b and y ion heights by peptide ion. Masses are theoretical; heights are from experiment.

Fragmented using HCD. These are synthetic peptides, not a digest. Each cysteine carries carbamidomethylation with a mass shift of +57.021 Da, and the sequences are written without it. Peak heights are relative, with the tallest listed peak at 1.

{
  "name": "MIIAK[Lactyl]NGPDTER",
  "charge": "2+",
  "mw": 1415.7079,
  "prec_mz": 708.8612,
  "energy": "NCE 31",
  "mz_values": [175.119, 245.132, 304.162, 358.216, 405.209, 429.253, 494.738, 520.236, 586.799, 617.289, 629.369, 674.310, 743.412, 788.353, 800.433, 988.469, 1059.506, 1172.591],
  "intensity_values": [0.510, 1.000, 0.036, 0.277, 0.217, 0.130, 0.201, 0.066, 0.043, 0.261, 0.018, 0.569, 0.007, 0.892, 0.010, 0.440, 0.927, 0.427],
  "label": ["y1", "b2", "y2", "b3", "y3", "b4", "y8++", "y4", "y10++", "y5", "b5", "y6", "b6", "y7", "b7", "y8", "y9", "y10"]
}

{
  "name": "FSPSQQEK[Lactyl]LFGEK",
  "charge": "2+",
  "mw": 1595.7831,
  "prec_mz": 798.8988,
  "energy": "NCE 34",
  "mz_values": [147.113, 235.108, 276.155, 333.177, 480.245, 589.806, 593.329, 633.322, 681.849, 725.365, 793.445, 922.488, 1050.547, 1178.605, 1265.637, 1362.690],
  "intensity_values": [0.517, 0.196, 0.068, 0.744, 1.000, 0.060, 0.597, 0.075, 0.999, 0.118, 0.486, 0.516, 0.756, 0.395, 0.923, 0.429],
  "label": ["y1", "b2", "y2", "y3", "y4", "y9++", "y5", "y10++", "y11++", "y12++", "y6", "y7", "y8", "y9", "y10", "y11"]
}

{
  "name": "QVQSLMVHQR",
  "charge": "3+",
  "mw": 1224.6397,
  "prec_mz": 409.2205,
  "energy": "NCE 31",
  "mz_values": [152.092, 175.119, 220.622, 228.134, 270.156, 303.178, 335.676, 356.193, 392.218, 435.734, 440.236, 462.242, 499.764, 526.271, 539.305, 549.298, 556.309, 670.345, 783.429, 870.461, 998.520],
  "intensity_values": [0.003, 0.336, 0.426, 0.116, 0.209, 0.360, 0.371, 0.013, 0.212, 0.304, 1.000, 0.024, 0.055, 0.008, 0.676, 0.043, 0.063, 0.515, 0.084, 0.094, 0.007],
  "label": ["y2++", "y1", "y3++", "b2", "y4++", "y2", "y5++", "b3", "y6++", "y7++", "y3", "b8++", "y8++", "b9++", "y4", "y9++", "b5", "y5", "y6", "y7", "y8"]
}

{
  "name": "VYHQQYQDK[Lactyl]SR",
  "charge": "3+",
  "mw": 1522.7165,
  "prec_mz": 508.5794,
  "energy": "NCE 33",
  "mz_values": [175.119, 262.151, 462.267, 528.257, 577.294, 656.315, 705.353],
  "intensity_values": [0.219, 0.366, 0.718, 0.143, 1.000, 0.352, 0.620],
  "label": ["y1", "y2", "y3", "b4", "y4", "b5", "y5"]
}

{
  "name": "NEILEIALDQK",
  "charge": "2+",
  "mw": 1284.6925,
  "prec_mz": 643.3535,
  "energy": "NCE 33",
  "mz_values": [147.113, 275.171, 470.261, 503.282, 574.320, 599.304, 687.404, 712.388, 816.446],
  "intensity_values": [0.514, 0.717, 0.491, 0.817, 0.997, 0.606, 0.814, 0.250, 1.000],
  "label": ["y1", "y2", "b4", "y4", "y5", "b5", "y6", "b6", "y7"]
}

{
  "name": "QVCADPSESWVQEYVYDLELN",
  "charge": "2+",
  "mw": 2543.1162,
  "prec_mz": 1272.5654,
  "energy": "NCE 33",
  "mz_values": [133.061, 228.134, 246.145, 388.165, 574.229, 887.356, 974.388, 1160.468, 1259.536, 1516.637],
  "intensity_values": [0.925, 0.700, 1.000, 0.200, 0.645, 0.306, 0.264, 0.408, 0.331, 0.217],
  "label": ["y1", "b2", "y2", "b3", "b5", "b8", "b9", "b10", "b11", "b13"]
}